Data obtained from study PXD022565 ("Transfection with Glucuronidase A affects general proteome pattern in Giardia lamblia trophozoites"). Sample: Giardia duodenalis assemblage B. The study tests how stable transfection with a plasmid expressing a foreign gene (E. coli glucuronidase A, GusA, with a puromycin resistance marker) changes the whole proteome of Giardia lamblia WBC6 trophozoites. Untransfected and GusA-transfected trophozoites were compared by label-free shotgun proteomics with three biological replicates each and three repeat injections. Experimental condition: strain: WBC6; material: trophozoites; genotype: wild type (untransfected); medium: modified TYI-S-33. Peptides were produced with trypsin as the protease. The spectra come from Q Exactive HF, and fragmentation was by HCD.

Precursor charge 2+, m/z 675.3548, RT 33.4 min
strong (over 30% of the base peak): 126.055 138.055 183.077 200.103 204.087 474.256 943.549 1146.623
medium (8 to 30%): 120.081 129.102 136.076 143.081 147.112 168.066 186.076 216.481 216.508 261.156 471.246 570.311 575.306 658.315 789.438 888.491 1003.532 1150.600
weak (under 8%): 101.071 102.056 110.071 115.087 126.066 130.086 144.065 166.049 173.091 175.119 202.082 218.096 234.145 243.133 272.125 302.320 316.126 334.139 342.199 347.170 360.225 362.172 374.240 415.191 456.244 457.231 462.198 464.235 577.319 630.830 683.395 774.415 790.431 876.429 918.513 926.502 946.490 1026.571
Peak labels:
101.071	imm(Q)
102.056	imm(E)
120.081	imm(F)
129.102	y1-H2O
130.086	y1-NH3
147.112	y1
183.077	b2-NH3
200.103	b2
347.170	b3
362.172	internal FDV
456.244	y4-H2O
457.231	y4-NH3
462.198	b4
474.256	y4
575.306	y5
630.830	y11-H2O(2+)
789.438	y7
888.491	y8
1003.532	y9
1150.600	y10
Best hit: AQFDVLTTPTEK
P(correct): 90%
Calculated mass: 1348.6874 Da; Backbone bonds with an ion: 7 of 11; Observed mass: 1348.695 Da; Stretches of unproven order: A1-Q2, L6-T7, P9-E11